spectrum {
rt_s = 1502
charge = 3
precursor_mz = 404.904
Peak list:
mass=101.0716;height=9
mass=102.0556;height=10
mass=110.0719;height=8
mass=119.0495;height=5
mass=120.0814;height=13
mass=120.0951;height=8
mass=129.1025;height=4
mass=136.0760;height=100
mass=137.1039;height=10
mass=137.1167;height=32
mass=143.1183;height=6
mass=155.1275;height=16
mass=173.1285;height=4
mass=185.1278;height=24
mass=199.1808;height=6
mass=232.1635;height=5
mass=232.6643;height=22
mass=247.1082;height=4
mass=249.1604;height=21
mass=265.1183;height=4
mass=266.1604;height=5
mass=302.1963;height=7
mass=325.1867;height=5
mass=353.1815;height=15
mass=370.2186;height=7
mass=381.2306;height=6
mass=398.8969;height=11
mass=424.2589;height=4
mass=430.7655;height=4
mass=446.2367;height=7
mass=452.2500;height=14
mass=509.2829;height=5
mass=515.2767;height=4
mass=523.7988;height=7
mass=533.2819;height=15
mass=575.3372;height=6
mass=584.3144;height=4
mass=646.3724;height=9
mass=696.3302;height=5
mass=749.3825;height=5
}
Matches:
#1 R[+10.0083]GEVPAELR[+10.0083]R[+10.0083] - 0.99
Formula: C31[13C]18H87N7[15N]12O15
Calculated monoisotopic mass: 1211.6877 Da
Bond coverage: 5 of 9
Observed mass: 1211.690 Da
Labelled peaks: immonium E = 102.0556 | y1 = 185.1278 | y3++ = 232.6643 | a3 = 325.1867 | b3 = 353.1815 | y6++ = 381.2306 | precursor-H2O+++ = 398.8969 | y7++ = 430.7655 | b4 = 452.2500 | y9++ = 523.7988 | b7 = 749.3825

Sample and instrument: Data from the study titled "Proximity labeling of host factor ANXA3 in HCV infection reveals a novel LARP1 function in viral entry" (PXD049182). Experimental condition: organism: Homo sapiens; hepatitis C virus; strain: Huh7.5; material: cell lysate streptavidin pull-down; extract: biotinylated proteins, streptavidin enrichment, in-gel trypsin digest. The proteins underwent trypsin digestion. Spectra were recorded on Q Exactive using HCD fragmentation.